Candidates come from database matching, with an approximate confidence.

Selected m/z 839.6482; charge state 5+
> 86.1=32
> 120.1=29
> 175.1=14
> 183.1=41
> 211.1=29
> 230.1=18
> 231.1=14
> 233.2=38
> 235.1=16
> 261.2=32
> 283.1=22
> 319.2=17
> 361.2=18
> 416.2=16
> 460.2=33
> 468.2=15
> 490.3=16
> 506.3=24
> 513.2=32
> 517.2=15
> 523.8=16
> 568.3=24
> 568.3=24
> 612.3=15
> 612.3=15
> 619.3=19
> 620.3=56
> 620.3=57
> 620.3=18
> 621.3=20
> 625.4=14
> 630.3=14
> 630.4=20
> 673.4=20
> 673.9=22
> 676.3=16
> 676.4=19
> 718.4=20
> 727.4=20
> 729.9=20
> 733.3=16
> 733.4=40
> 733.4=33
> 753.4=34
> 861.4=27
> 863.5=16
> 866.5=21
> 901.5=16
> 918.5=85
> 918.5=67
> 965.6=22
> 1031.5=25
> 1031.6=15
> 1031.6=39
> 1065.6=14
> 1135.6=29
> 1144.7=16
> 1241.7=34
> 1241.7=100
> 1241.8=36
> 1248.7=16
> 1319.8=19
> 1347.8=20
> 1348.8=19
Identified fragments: 86.1 imm. L/I | 120.1 imm. F | 175.1 y_1+ | 233.2 a_2+ | 261.2 b_2+ | 361.2 y_3+ | 460.2 y_4+ | 490.3 b_4+ | 620.3 y_5+ | 676.4 b_5+ | 733.3 y_6+ or b_6+ | 861.4 y_7+ | 863.5 y_24+++ or y_16++ | 901.5 y_8-NH3+ or y_25+++ | 918.5 y_8+ | 1031.6 y_9+ | 1144.7 y_10+ | 1241.7 y_11+
Call: FITQWGEESSGSSPLPGQFTVPHSLALVPLLGQLC(+57.02)VADR
Reliability: fairly confident
Elemental formula: C189H293N49O57S | Monoisotopic mass: 4193.1256 Da | Precursor mass error: +18.8 ppm | Bond coverage: 12 of 38 | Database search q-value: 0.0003 | Protein: Peptidyl-glycine alpha-amidating monooxygenase (PAM, P19021) | Precursor neutral mass: 4193.205 Da | Stretches of unproven order: F1-I2, T3-Q4, G6-V28, Q33-L34, A37-D38

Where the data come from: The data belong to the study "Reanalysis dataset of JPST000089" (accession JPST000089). Material from Homo sapiens was analysed. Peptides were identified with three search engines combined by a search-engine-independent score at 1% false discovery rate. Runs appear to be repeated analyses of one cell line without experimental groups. Conditions of this sample: strain: TIG-120; material: dermal fibroblast cells. enzyme=trypsin. Mass spectrometer used: TripleTOF 5600. MS2 resolution: low (0.5 m/z tolerance).